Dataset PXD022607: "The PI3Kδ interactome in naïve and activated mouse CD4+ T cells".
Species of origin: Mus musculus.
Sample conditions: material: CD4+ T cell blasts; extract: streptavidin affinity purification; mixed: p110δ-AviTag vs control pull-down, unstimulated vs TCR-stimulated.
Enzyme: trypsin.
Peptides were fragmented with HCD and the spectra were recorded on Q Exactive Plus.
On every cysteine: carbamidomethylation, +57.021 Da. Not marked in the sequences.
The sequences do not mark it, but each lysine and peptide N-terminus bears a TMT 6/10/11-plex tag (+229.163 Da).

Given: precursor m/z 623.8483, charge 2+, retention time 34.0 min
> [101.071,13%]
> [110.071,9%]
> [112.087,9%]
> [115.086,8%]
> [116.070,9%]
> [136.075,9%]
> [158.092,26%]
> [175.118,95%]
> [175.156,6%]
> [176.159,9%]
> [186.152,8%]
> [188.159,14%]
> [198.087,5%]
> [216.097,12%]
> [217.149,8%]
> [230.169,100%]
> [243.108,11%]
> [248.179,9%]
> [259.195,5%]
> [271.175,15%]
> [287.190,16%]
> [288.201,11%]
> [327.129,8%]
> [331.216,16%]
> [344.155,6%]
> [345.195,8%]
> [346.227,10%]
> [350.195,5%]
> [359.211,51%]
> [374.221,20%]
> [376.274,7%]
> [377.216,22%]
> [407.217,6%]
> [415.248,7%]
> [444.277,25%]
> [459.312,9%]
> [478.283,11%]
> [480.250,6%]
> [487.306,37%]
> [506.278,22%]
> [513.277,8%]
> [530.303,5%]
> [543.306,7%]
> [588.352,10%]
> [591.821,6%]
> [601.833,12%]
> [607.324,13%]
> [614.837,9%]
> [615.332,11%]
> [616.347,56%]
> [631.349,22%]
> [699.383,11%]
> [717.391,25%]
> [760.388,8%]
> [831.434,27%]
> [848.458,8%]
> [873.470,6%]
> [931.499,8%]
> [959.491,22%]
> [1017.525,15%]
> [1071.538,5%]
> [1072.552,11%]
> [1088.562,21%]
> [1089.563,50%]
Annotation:
175.12 → y1 +R
288.20 → y2 +L
530.30 → y4 +NQ
631.35 → y5 +T
760.39 → y6 +E
873.47 → y7 +L
287.19 → b1 +G
374.22 → b2 +S
487.31 → b3 +L
616.35 → b4 +E
717.39 → b5 +T
831.43 → b6 +N
959.49 → b7 +Q
158.09 → y1-NH3
271.18 → y2-NH3
513.28 → y4-NH3
699.38 → b5-H2O
259.20 → a1
346.23 → a2
459.31 → a3
588.35 → a4
931.50 → a7
614.84 → precursor-H2O(2+)
615.33 → precursor-NH3(2+)
198.09 → int(TN-H2O)
216.10 → int(TN)
243.11 → int(NQ)
344.16 → int(TNQ)
101.07 → immonium Q
112.09 → immonium R-NH3
230.17 → cleaved tag
Call: GSLETNQLR (confidence 99%)
PTMs: only the fixed ones
Formula: C49[13C]4H92N15[15N]O18
Mass error: -4.8 ppm
Share of listed intensity explained: 59%
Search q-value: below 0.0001
Taxon: Mus musculus
Order taken from the database: none